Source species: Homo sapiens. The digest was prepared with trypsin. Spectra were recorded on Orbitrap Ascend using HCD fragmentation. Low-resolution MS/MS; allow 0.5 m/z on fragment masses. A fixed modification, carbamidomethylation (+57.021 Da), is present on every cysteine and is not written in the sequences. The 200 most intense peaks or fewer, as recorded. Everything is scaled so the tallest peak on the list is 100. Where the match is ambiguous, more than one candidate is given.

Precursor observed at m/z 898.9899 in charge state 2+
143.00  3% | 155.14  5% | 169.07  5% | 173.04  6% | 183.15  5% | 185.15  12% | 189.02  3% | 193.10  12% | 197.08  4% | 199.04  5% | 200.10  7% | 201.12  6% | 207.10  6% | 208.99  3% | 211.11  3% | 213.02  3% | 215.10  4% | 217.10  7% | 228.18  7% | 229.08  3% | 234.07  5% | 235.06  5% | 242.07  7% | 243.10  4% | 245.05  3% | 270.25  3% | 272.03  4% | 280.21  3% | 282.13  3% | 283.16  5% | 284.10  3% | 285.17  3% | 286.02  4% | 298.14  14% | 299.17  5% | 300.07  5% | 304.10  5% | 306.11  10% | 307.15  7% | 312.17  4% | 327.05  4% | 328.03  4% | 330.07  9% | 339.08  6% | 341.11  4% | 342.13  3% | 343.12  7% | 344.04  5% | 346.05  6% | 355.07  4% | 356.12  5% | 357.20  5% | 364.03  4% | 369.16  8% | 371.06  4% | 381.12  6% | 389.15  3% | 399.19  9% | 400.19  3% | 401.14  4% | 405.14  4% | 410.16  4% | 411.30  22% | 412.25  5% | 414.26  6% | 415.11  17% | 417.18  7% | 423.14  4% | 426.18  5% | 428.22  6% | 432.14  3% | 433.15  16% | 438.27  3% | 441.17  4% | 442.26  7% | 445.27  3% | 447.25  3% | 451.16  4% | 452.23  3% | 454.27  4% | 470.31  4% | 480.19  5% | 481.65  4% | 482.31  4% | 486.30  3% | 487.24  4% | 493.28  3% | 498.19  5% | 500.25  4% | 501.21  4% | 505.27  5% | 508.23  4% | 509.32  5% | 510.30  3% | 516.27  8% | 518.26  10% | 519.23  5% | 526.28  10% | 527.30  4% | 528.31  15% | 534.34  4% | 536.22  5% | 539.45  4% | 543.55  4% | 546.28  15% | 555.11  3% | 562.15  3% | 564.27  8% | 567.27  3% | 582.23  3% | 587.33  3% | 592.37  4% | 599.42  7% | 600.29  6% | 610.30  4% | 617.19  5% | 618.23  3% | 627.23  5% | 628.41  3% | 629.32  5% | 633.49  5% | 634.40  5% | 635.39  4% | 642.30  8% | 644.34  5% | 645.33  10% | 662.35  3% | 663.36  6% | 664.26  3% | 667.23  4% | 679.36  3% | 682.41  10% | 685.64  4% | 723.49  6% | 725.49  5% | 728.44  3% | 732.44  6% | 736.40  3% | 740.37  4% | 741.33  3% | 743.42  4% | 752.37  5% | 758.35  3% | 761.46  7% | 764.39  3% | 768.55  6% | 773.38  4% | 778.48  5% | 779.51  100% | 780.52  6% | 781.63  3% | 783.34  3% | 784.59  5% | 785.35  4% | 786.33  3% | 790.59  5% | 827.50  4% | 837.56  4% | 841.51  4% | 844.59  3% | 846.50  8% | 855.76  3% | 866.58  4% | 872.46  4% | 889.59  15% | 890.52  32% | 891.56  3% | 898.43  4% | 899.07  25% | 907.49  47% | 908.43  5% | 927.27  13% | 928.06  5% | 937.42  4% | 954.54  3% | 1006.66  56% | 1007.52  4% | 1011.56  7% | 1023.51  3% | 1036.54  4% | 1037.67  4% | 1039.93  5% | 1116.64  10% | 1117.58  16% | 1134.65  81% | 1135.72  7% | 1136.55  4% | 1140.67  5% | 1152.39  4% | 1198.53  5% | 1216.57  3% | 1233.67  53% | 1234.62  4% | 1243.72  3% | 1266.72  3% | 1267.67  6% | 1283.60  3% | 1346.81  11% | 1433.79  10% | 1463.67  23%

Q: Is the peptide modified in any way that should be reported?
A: Yes, a heavy SILAC label on R16.

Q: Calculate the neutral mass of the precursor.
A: The neutral mass is 1795.965 Da, from (m/z − 1.00728) × 2.

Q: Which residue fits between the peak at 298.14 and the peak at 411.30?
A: Delta = 113.16; match: leucine or isoleucine (L/I) (residue mass 113.08).

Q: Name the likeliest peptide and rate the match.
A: ESFSLVQVQPGVDIIR[Label:13C(6)15N(4)] (prob. 99%)

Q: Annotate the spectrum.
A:
185.15 y1
199.04 b2-H2O
217.10 b2
280.21 y2-H2O
298.14 y2
411.30 y3
412.25 y3 isotope
423.14 a4
433.15 b4-H2O
451.16 b4
509.32 y4-NH3
526.28 y4
527.30 y4 isotope
536.22 a5
546.28 b5-H2O
564.27 b5
645.33 b6-H2O
663.36 b6
664.26 b6 isotope
682.41 y6
761.46 y7-H2O
773.38 b7-H2O
779.51 y7
780.52 y7 isotope
872.46 b8-H2O
907.49 y8
908.43 y8 isotope
1006.66 y9
1007.52 y9 isotope
1116.64 y10-H2O
1117.58 y10-NH3
1134.65 y10
1135.72 y10 isotope
1233.67 y11
1234.62 y11 isotope
1346.81 y12
1433.79 y13

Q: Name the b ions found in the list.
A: b2, b4, b5 and b6.

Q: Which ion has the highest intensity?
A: The m/z 779.51 peak is y7, meaning the last 7 residues (PGVDIIR), charge 1+.

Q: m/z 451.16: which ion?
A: m/z 451.16 is identified as b4, representing the first 4 residues (ESFS), charge 1+.

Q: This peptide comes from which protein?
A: Large proline-rich protein BAG6 (BAG6, P46379), residues 821 to 836.